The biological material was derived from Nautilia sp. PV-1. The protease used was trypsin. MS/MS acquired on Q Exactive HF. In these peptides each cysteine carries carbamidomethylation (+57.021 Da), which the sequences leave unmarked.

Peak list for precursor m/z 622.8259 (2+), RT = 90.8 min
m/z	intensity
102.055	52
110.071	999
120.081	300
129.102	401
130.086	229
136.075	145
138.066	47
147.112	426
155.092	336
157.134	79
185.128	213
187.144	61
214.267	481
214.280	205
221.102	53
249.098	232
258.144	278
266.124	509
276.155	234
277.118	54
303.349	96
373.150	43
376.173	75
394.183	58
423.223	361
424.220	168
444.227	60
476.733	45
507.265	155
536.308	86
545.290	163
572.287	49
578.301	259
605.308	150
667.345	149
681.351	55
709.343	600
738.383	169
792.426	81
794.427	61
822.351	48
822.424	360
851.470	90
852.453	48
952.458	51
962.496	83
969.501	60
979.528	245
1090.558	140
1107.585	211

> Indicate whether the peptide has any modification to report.
No modification to report.

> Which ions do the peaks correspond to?
immonium H 110.071, b(6) 709.343, b(2) 266.124, y(1) 147.112, y(1)-H2O 129.102, y(3) 423.223, b(7) 822.424, immonium F 120.081, y(2)-H2O 258.144, b(5) 578.301, y(8) 979.528, y(2) 276.155, b(2)-NH3 249.098, y(1)-NH3 130.086, internal LA 185.128, y(9) 1107.585, y(6) 738.383, y(9)-H2O^2+ 545.290, b(4) 507.265, y(5) 667.345, y(9)-NH3 1090.558, y(7) 851.470, y(4) 536.308, y(8)-NH3 962.496, internal LA-CO 157.134, b(3)-H2O 376.173, a(7) 794.427, b(8) 969.501, internal QLAM 444.227, b(3) 394.183, a(6) 681.351, internal FE 277.118, immonium E 102.055, b(8)-NH3^2+ 476.733

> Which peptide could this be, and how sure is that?
HQQLAMIFEK
Confidence: near certain, 99%

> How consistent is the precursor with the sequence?
The calculated value is m/z 622.8264, and the resulting error is -0.9 ppm.

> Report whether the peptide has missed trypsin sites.
No site was missed.

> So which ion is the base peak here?
At m/z 110.071 the ion is immonium H, which denotes the immonium ion of histidine.

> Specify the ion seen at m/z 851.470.
What appears at m/z 851.470 is y(7), namely the last 7 residues (LAMIFEK), charge 1+.